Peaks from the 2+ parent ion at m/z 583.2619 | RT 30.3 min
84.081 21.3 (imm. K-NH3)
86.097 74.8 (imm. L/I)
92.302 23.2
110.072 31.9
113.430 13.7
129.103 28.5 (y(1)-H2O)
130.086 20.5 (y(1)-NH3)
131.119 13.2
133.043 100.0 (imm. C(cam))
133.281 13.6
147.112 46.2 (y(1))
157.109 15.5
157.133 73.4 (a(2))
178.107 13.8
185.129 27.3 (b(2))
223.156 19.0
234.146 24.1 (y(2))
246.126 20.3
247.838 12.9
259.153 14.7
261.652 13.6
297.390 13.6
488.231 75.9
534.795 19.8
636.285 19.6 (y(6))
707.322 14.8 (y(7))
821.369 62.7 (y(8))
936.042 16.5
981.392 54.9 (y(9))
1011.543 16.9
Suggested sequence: ALC(cam)NAATDDSK [firm, 99%]
Formula: C45H76N14O20S
Calculated mass: 1164.5081 Da
Mass error: +1.0 ppm
Backbone bonds with an ion: 6 of 10
Species: Mus musculus
Precursor neutral mass: 1164.509 Da

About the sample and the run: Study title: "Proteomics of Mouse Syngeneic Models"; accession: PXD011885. Sample species: Mus musculus. Proteins were subjected to digestion with trypsin. Instrument: Q Exactive; fragmentation: HCD.